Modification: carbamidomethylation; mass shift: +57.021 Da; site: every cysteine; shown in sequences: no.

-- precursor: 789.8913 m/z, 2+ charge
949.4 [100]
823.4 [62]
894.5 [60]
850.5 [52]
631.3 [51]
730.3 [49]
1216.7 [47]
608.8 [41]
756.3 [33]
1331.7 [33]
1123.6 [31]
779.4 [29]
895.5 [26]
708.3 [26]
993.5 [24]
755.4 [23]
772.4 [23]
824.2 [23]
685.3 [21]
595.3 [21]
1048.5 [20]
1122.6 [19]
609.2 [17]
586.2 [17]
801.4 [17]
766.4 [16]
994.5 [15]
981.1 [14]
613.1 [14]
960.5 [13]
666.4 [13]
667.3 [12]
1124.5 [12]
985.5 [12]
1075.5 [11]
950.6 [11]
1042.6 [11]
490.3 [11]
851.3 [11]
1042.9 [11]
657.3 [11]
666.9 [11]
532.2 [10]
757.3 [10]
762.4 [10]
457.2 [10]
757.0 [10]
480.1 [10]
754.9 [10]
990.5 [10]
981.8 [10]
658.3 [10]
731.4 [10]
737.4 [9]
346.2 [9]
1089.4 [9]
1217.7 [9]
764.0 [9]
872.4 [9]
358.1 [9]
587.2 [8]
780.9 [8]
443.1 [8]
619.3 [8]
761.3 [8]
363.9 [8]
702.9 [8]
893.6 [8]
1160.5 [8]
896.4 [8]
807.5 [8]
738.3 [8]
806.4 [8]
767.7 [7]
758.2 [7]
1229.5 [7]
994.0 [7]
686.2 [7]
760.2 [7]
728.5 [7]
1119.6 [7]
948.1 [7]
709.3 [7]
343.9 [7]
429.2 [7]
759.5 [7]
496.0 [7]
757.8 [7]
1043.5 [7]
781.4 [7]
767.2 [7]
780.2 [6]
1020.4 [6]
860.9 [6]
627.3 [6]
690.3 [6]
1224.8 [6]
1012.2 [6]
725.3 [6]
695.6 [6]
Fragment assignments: 490.3 = y4 | 619.3 = y5 | 766.4 = y6 | 823.4 = y7 | 894.5 = y8 | 993.5 = y9 | 1122.6 = y10 | 358.1 = b3 | 457.2 = b4 | 586.2 = b5 | 685.3 = b6 | 756.3 = b7 | 960.5 = b9 | 1089.4 = b10 | 1160.5 = b11 | 806.4 = y7-NH3 | 429.2 = a4 | 657.3 = a6 | 728.5 = a7 | 780.9 = prec-H2O++ | 587.2 = b5 M+1 | 686.2 = b6 M+1 | 767.2 = y6 M+1 | 824.2 = y7 M+1 | 895.5 = y8 M+1
Call: LEDVEVAGFEALMR (prob. 99%)
Explained intensity: 28%
Bond coverage: 9 of 13
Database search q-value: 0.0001
Precursor neutral mass: 1577.768 Da
Order not fixed by the main ion series: L1-D3, L12-R14

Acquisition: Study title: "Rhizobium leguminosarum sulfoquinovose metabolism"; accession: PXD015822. The origin of the sample is Rhizobium cf. leguminosarum. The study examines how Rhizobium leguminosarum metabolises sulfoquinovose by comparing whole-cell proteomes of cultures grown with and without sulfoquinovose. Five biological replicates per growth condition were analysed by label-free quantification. Experimental condition: material: whole cell lysate; treatment: sulfoquinovose. Protein digestion was performed with trypsin. The instrument was LTQ Orbitrap Elite, and the fragmentation method was CID. Expect fragment mass errors of up to 0.5 m/z.